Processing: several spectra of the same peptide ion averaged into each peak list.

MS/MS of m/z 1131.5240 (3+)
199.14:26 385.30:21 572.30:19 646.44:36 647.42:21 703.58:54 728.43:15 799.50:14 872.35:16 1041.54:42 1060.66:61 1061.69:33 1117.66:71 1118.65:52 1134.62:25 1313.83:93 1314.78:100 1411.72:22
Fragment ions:
y6 646.44
y10 1134.62
b6 703.58
b9 1060.66
b10 1117.66
b12 1313.83
y5-17 or b5-18 572.30
b9 isotope 1061.69
b10 isotope 1118.65
Hits:
  PHLLELVEEGPVPEASADVEM[Oxidation]EDEDGDVDLK (tentative)

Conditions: organism=Zea mays. Method used for fragmentation: HCD. Expect fragment mass errors of up to 0.5 m/z.